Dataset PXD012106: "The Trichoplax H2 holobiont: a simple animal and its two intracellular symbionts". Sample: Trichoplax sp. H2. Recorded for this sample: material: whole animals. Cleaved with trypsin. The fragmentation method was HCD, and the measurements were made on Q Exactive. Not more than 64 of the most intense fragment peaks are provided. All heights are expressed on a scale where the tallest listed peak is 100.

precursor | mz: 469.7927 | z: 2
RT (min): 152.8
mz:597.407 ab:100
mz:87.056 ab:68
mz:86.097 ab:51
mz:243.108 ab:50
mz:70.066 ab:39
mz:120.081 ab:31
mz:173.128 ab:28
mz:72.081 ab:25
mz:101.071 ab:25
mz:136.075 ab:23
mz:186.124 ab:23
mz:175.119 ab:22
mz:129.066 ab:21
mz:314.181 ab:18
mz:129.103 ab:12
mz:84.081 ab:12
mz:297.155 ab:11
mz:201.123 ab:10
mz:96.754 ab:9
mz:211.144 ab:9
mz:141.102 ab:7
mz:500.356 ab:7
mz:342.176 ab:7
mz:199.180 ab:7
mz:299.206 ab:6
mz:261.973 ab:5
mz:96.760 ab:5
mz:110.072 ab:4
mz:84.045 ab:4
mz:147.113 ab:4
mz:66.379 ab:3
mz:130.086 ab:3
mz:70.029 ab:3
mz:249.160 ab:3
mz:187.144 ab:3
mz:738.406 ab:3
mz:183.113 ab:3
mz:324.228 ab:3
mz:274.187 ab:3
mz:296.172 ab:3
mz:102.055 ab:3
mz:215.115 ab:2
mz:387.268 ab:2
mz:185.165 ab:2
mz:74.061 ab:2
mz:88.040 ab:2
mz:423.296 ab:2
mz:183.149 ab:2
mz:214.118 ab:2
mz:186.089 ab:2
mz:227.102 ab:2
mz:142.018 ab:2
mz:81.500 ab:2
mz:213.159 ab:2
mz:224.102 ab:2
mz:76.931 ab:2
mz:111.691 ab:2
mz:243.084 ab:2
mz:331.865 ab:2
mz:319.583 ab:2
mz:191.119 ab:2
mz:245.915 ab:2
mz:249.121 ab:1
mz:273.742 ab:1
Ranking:
1. GANVPLLVR - 99%
Elemental formula: C42H75N13O11; Share of listed intensity explained: 69%; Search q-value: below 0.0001; Neutral mass: 937.571 Da
Assigned peaks: 597.407 y5; 87.056 N immonium; 86.097 L/I immonium; 243.108 b3; 70.066 P immonium; 72.081 V immonium; 101.071 a2; 186.124 int NV-CO; 175.119 y1; 129.066 b2; 314.181 a4; 211.144 int PL; 500.356 y4; 342.176 b4; 299.206 y5 2+; 324.228 int PLL; 274.187 y2; 215.115 a3; 387.268 y3; 185.165 int LV-CO; 423.296 int VPLL; 183.149 int PL-CO; 214.118 int NV; 213.159 int LV